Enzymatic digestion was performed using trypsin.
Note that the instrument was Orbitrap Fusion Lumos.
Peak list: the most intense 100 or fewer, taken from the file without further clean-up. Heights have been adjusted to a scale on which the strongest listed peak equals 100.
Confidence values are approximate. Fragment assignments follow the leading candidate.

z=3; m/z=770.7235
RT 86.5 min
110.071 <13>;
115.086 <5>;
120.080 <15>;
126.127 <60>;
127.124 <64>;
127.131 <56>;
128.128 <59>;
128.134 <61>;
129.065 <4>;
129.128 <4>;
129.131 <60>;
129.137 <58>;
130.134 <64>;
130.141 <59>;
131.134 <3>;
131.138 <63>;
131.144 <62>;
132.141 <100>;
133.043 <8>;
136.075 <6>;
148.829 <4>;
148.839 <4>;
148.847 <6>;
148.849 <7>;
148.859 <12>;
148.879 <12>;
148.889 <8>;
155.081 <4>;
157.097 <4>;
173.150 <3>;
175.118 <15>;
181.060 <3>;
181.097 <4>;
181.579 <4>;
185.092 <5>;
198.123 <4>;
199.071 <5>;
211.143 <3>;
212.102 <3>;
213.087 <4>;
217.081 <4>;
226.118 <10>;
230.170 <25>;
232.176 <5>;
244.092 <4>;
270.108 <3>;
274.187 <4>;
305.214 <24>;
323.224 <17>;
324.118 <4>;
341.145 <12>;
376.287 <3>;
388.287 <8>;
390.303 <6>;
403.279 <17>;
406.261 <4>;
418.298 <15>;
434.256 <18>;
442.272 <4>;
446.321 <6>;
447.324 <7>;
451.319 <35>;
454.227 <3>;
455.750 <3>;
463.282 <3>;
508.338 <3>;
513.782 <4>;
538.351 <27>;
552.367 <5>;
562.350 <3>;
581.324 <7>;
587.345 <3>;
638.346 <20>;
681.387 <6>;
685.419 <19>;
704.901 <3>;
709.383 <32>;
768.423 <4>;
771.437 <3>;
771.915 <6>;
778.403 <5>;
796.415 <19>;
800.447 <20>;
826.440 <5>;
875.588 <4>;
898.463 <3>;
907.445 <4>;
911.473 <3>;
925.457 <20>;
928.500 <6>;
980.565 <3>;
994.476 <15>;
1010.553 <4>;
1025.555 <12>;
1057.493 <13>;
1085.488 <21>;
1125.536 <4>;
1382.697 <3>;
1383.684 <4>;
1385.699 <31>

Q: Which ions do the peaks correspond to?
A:
- y(1)+, 451.319
- y(2)+, 538.351
- y(3)+, 685.419
- y(4)+, 800.447
- y(5)+, 928.500
- y(6)+, 1025.555
- y(9)+, 1385.699
- b(1)+, 434.256
- b(2)+, 581.324
- b(3)+, 638.346
- b(4)+, 709.383
- b(5)+, 796.415
- b(6)+, 925.457
- b(7)+, 1085.488
- y(5)-NH3+, 911.473
- y(5)-H2O++, 455.750
- b(5)-H2O+, 778.403
- b(6)-H2O+, 907.445
- a(1)+, 406.261
- a(4)+, 681.387
- a(5)+, 768.423
- a(7)+, 1057.493
- internal GA, 129.065
- internal SP-CO, 157.097
- internal SP, 185.092
- internal PQ-CO, 198.123
- internal SE-H2O, 199.071
- internal SE, 217.081
- internal PQ, 226.118
- internal QD, 244.092
- internal PQD, 341.145
- F immonium, 120.080
- C(cam) immonium, 133.043
- intact tag, 305.214
- reporter, 126.127
- reporter, 127.124
- reporter, 127.131
- reporter, 128.128
- reporter, 128.134
- reporter, 129.128
- reporter, 129.131
- reporter, 129.137
- reporter, 130.134
- reporter, 130.141
- reporter, 131.134
- reporter, 131.138
- reporter, 131.144
- reporter, 132.141

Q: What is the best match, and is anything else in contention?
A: (+304.21)-EFGASEC(+57.02)ISPQDFSK(+304.21)
Posterior probability: 99%
Alternative assignments: none in contention

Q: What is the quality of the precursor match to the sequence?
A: With a calculated m/z of 770.7238, the error comes to -0.4 ppm.

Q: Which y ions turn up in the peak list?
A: y1, y2, y3, y4, y5, y6 and y9.